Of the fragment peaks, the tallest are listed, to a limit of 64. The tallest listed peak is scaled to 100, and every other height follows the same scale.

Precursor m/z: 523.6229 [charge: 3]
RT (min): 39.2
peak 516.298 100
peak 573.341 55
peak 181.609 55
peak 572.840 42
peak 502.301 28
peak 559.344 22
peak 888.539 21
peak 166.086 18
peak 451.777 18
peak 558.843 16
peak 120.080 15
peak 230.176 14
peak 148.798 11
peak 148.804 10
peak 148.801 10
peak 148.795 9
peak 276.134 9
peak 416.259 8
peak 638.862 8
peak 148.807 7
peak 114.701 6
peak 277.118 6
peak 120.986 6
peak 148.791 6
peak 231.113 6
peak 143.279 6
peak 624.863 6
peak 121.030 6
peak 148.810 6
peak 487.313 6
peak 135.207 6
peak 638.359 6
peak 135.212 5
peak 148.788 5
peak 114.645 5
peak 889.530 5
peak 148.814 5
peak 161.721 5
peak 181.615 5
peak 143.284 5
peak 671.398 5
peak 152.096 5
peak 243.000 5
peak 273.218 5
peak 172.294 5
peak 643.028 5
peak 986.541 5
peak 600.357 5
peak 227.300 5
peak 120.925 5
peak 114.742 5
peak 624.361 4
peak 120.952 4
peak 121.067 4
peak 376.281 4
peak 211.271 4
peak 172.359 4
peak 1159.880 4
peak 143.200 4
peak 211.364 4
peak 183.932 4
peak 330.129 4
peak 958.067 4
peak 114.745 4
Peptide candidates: {"[+229.1629]-DK[+229.1629]EAELMQF": "99%"}
Modified residues: a TMT 6/10/11-plex tag on the N-terminus and a TMT 6/10/11-plex tag on K2 | Formula: C64[13C]8H115N13[15N]2O21S | Theoretical neutral mass: 1567.8322 Da | Cleavages seen: 6 of 8 | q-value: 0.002 | Organism: Escherichia coli | Cleavage: one end was not made by the enzyme
Assignments:
120.080 immonium F
166.086 y1
277.118 y2-NH3
416.259 b3++
451.777 b4++
516.298 b5++
572.840 b6++
573.341 b6++ isotope
638.359 b7++
638.862 b7++ isotope

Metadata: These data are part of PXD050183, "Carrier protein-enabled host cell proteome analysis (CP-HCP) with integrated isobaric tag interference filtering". The biological source of the sample is Escherichia coli. Sample conditions: strain: DH5-alpha; material: cell lysate digest; medium: LB broth. The proteins were cleaved with trypsin. Instrument: Orbitrap Fusion (fragmentation by HCD).